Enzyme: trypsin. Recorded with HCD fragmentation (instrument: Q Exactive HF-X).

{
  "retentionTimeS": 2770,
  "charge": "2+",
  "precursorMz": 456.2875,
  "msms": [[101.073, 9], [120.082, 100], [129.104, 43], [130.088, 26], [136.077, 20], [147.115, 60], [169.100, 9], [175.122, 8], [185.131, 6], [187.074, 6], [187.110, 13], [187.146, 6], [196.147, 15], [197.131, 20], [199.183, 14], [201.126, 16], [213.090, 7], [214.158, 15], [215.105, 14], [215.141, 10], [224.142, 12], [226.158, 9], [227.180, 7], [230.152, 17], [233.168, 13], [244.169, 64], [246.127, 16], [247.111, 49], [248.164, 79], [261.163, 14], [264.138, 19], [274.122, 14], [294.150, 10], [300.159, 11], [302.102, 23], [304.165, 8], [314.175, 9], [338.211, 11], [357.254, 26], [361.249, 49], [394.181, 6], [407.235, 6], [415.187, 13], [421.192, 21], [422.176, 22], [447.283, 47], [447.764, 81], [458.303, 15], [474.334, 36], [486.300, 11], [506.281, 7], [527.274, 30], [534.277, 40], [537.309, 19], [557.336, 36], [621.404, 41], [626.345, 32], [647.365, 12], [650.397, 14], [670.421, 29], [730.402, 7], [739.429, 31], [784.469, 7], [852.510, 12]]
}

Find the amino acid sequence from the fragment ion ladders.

For precursor m/z 456.2875 and charge 2+: neutral mass 910.560 Da.

Here is the y series, read from the C-terminus and starting from water plus a proton (19.018):
y1 147.115: +128.097 = K
y2 244.169: +97.054 = P
y3 357.254: +113.085 = L/I
y4 486.300: +129.046 = E
y5 557.336: +71.036 = A
y6 670.421: +113.085 = L/I
MH+ - last y ion: 241.15 = a mass that would fit L/I + Q

Putting the steps together: (241.15 Da)LAELPK. This is not a full sequence. Read L as L or I.

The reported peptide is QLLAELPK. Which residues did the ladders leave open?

The gap of 241.15 is QL, calculated 241.143.
Its calculated mass is 910.549 Da, and the precursor gives 910.560.

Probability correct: 0.99
What each peak is:
244.169 y(2)
147.115 y(1)
447.283 parent-H2O++
129.104 y(1)-H2O
557.336 y(5)
670.421 y(6)
130.088 y(1)-NH3
357.254 y(3)
537.309 b(5)-H2O
214.158 a(2)
650.397 b(6)-H2O
224.142 b(2)-H2O
486.300 y(4)
338.211 b(3)-NH3
314.175 LAE internal
226.158 y(2)-H2O
101.073 a(1)
Probable second peptide in the scan: VDADLIIVGAHSR, charge 3, m/z 455.93; its peaks: y(1) 175.122, b(2) 215.105, y(5) 527.274, y(6) 626.345, y(7) 739.429, y(8) 852.510